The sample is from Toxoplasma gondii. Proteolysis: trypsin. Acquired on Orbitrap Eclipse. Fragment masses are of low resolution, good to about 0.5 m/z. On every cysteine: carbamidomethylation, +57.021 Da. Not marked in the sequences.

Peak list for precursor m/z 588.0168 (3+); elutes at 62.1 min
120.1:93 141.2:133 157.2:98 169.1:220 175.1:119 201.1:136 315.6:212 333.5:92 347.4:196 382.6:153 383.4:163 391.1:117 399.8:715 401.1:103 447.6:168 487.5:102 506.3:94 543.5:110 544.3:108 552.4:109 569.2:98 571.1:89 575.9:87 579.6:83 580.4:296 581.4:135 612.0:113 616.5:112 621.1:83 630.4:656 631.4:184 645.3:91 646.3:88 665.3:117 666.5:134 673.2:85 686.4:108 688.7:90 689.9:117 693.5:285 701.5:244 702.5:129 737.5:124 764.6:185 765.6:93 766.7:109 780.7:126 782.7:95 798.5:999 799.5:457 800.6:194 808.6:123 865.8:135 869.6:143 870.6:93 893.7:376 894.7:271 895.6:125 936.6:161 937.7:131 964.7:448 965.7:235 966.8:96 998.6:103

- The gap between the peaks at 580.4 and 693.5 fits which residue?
  A residue mass of 113.1, that of leucine or isoleucine (L/I), matches the observed gap of 113.1.

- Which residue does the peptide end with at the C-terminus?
  R = arginine.

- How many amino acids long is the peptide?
  A total of 17 residues.

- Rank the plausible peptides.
  VRPQVLAEAPASAALLR
Match confidence: 99%
Alternatives: n/a

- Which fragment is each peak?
  175.1	y1
543.5	y5
630.4	y6
701.5	y7
798.5	y8
399.8	y8++
869.6	y9
998.6	y10
580.4	b5
693.5	b6
347.4	b6++
764.6	b7
893.7	b8
447.6	b8++
964.7	b9
157.2	y1-H2O
552.4	a5
581.4	b5 M+1
631.4	y6 M+1
702.5	y7 M+1
765.6	b7 M+1
799.5	y8 M+1
870.6	y9 M+1
894.7	b8 M+1
965.7	b9 M+1